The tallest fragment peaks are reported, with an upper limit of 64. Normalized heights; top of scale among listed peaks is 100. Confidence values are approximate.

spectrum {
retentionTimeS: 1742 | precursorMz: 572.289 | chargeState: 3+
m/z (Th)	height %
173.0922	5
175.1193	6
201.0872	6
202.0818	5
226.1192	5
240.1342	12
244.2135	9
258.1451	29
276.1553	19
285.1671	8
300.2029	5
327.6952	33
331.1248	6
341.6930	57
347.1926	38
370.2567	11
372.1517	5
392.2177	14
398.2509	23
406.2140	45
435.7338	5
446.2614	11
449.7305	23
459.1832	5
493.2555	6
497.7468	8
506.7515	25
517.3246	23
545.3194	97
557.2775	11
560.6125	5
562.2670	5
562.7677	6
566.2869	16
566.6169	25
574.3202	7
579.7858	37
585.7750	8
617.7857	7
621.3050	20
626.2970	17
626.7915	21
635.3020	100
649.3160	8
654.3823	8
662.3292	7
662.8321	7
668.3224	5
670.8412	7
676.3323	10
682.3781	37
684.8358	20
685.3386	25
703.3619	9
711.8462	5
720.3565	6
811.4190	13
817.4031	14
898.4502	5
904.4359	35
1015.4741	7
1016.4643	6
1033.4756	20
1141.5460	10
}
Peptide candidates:
1. RQIFHESNEQVAEK | firm, 99%
Formula: C73H115N23O25 | Backbone bonds with an ion: 11 of 13 | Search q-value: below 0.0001 | Organism: Entamoeba histolytica | Residues whose order the peaks leave open: R1-Q2, E13-K14
Peak annotations: 173.0922 (internal AE-CO), 201.0872 (internal AE), 202.0818 (internal SN), 258.1451 (y(2)-H2O), 276.1553 (y(2)), 285.1671 (b(2)), 331.1248 (internal ESN), 341.6930 (b(5)++), 347.1926 (y(3)), 370.2567 (a(3)), 372.1517 (internal NEQ), 398.2509 (b(3)), 406.2140 (b(6)++), 446.2614 (y(4)), 449.7305 (b(7)++), 459.1832 (internal SNEQ), 497.7468 (b(8)-H2O++), 506.7515 (b(8)++), 517.3246 (a(4)), 545.3194 (b(4)), 562.2670 (b(9)-H2O++), 562.7677 (b(9)-H2O++ iso1), 566.2869 (parent-H2O+++), 566.6169 (parent-NH3+++), 574.3202 (y(5)), 585.7750 (y(10)++), 626.2970 (b(10)-H2O++), 626.7915 (b(10)-NH3++), 635.3020 (b(10)++), 654.3823 (a(5)), 682.3781 (b(5)), 684.8358 (b(11)++), 685.3386 (b(11)++ iso1), 703.3619 (y(6)), 711.8462 (b(12)-NH3++), 720.3565 (b(12)++), 811.4190 (b(6)), 817.4031 (y(7)), 898.4502 (b(7)), 904.4359 (y(8)), 1015.4741 (y(9)-H2O), 1033.4756 (y(9)), 1141.5460 (b(9))

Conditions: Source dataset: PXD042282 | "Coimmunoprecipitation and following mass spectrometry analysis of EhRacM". Sample origin: Entamoeba histolytica HM-1:IMSS. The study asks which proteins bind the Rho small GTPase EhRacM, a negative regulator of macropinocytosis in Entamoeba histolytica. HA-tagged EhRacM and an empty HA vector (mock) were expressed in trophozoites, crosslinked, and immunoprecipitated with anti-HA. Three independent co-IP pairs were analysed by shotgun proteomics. Conditions of this sample: strain: HM-1:IMSS; material: trophozoites; genotype: empty vector (pEhEx-HA mock); treatment: DSP crosslinking; medium: BIS medium; extract: anti-HA co-immunoprecipitation eluate. Digestion was done with trypsin. Analysis was carried out on Orbitrap Fusion Lumos.